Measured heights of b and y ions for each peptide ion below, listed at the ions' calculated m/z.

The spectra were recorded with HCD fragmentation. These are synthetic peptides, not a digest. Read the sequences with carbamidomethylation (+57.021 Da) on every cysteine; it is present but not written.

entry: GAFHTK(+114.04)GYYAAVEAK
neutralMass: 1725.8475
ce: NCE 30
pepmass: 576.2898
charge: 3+
(129.066,7) [b2+] / (147.113,12) [y1+] / (218.150,39) [y2+]
(276.134,1) [b3+] / (294.671,2) [y6++] / (347.193,18) [y3+]
(376.203,8) [y7++] / (378.693,8) [b6++] / (407.204,3) [b7++]
(413.193,9) [b4+] / (446.261,16) [y4+] / (486.245,1) [y9++]
(488.735,15) [b8++] / (514.241,11) [b5+] / (517.298,58) [y5+]
(570.267,15) [b9++] / (588.335,100) [y6+] / (605.786,6) [b10++]
(607.314,2) [y10++] / (641.304,5) [b11++] / (657.838,3) [y11++]
(726.367,10) [y12++] / (751.398,59) [y7+] / (756.379,11) [b6+]
(799.902,10) [y13++] / (813.400,11) [b7+] / (835.420,3) [y14++]
(914.462,7) [y8+] / (971.483,14) [y9+] / (976.464,17) [b8+]
(1139.527,3) [b9+] / (1210.564,1) [b10+]

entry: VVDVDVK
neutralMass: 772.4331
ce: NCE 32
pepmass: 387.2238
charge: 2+
(147.113,47) [y1+] / (199.144,19) [b2+] / (246.181,100) [y2+]
(314.171,14) [b3+] / (361.208,32) [y3+] / (460.277,26) [y4+]
(528.266,4) [b5+] / (575.304,76) [y5+] / (674.372,37) [y6+]

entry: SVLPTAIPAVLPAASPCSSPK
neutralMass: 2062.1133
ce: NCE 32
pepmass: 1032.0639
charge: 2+
(187.108,5) [b2+] / (300.192,3) [b3+] / (569.329,15) [b6+]
(675.313,16) [y6+] / (682.413,7) [b7+] / (691.361,3) [y14++]
(762.345,8) [y7+] / (833.382,4) [y8+] / (1001.472,38) [y10+]
(1114.556,14) [y11+] / (1213.625,3) [y12+] / (1381.714,100) [y14+]
(1494.798,8) [y15+]

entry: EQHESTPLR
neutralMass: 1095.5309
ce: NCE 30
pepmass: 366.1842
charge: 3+
(175.119,34) [y1+] / (193.132,25) [y3++] / (288.203,30) [y2+]
(385.256,100) [y3+] / (395.167,5) [b3+] / (420.222,2) [y7++]
(486.303,4) [y4+] / (524.210,2) [b4+] / (573.336,4) [y5+]
(611.242,2) [b5+] / (702.378,2) [y6+]

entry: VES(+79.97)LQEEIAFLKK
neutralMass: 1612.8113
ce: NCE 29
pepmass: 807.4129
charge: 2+
(147.113,39) [y1+] / (229.118,25) [b2+] / (275.208,47) [y2+]
(388.292,46) [y3+] / (396.117,27) [b3+] / (535.360,51) [y4+]
(606.397,63) [y5+] / (609.858,21) [y10++] / (637.259,15) [b5+]
(693.357,37) [y11++] / (719.481,34) [y6+] / (757.879,30) [y12++]
(848.524,38) [y7+] / (977.567,100) [y8+] / (1105.625,83) [y9+]
(1218.709,28) [y10+]

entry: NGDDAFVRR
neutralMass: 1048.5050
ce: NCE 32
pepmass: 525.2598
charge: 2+
(172.072,12) [b2+] / (175.119,40) [y1+] / (287.099,3) [b3+]
(324.701,100) [y5++] / (331.220,4) [y2+] / (382.214,76) [y6++]
(402.126,4) [b4+] / (439.728,6) [y7++] / (468.238,15) [y8++]
(577.357,4) [y4+] / (648.394,6) [y5+] / (875.401,10) [b8+]

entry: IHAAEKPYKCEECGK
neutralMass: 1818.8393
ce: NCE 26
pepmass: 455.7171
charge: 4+
(147.113,2) [y1+] / (204.134,2) [y2+] / (251.150,34) [b2+]
(322.187,9) [b3+] / (325.685,2) [b6++] / (364.165,5) [y3+]
(390.835,49) [y9+++] / (391.644,5) [y6++] / (393.224,7) [b4+]
(400.206,1) [b10+++] / (433.534,3) [y10+++] / (476.548,1) [y11+++]
(493.208,4) [y4+] / (500.227,9) [y12+++] / (519.790,1) [b9++]
(522.267,17) [b5+] / (523.906,100) [y13+++] / (537.223,8) [y8++]
(558.585,1) [b14+++] / (569.592,84) [y14+++] / (585.750,67) [y9++]
(622.250,3) [y5+] / (649.797,3) [y10++] / (650.362,3) [b6+]
(714.318,4) [y11++] / (749.837,4) [y12++] / (782.281,4) [y6+]
(785.355,2) [y13++] / (910.376,2) [y7+]

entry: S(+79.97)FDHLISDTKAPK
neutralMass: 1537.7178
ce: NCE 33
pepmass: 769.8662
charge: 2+
(147.113,12) [y1+] / (244.166,100) [y2+] / (315.203,24) [y3+]
(443.298,2) [y4+] / (544.345,16) [y5+] / (555.319,27) [y10++]
(567.160,8) [b4+] / (612.833,3) [y11++] / (659.372,3) [y6+]
(680.244,8) [b5+] / (686.367,4) [y12++] / (746.404,22) [y7+]
(793.328,5) [b6+] / (859.488,37) [y8+] / (972.572,18) [y9+]
(995.387,3) [b8+] / (1096.435,1) [b9+] / (1109.631,7) [y10+]
(1224.530,2) [b10+] / (1295.567,2) [b11+]

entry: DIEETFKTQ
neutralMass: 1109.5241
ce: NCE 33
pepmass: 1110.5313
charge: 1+
(147.076,9) [y1+] / (229.118,58) [b2+] / (248.124,41) [y2+]
(358.161,73) [b3+] / (376.219,100) [y3+] / (487.203,53) [b4+]
(523.287,37) [y4+] / (588.251,53) [b5+] / (624.335,18) [y5+]
(735.320,9) [b6+] / (753.378,7) [y6+] / (863.415,3) [b7+]
(882.420,3) [y7+] / (964.462,36) [b8+] / (995.504,2) [y8+]

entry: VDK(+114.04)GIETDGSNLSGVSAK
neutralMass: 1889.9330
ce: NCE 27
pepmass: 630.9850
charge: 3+
(147.113,6) [y1+] / (215.103,9) [b2+] / (218.150,6) [y2+]
(305.182,23) [y3+] / (331.198,2) [y7++] / (378.698,2) [b6++]
(388.219,3) [y8++] / (404.250,4) [y4+] / (429.222,4) [b7++]
(431.735,2) [y9++] / (457.241,11) [b3+] / (461.272,32) [y5+]
(486.735,3) [b8++] / (514.262,4) [b4+] / (515.246,4) [b9++]
(548.304,100) [y6+] / (558.762,2) [b10++] / (568.283,5) [y12++]
(615.784,3) [b11++] / (627.346,23) [b5+] / (632.804,2) [y13++]
(661.388,39) [y7+] / (672.326,5) [b12++] / (744.352,1) [b14++]
(756.389,21) [b6+] / (775.431,34) [y8+] / (838.926,8) [y16++]
(857.436,7) [b7+] / (862.463,12) [y9+] / (896.440,5) [y17++]
(919.484,28) [y10+] / (972.463,6) [b8+] / (1029.485,6) [b9+]
(1034.511,14) [y11+] / (1116.517,5) [b10+] / (1135.559,10) [y12+]
(1230.560,7) [b11+] / (1264.602,2) [y13+]

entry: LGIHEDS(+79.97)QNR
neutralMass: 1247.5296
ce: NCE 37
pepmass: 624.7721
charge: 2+
(171.113,18) [b2+] / (175.119,47) [y1+] / (289.162,19) [y2+]
(417.220,34) [y3+] / (421.256,39) [b4+] / (483.177,100) [y7++]
(539.719,10) [y8++] / (550.298,20) [b5+] / (568.230,17) [y9++]
(665.325,17) [b6+] / (699.246,9) [y5+] / (828.288,13) [y6+]
(965.347,18) [y7+]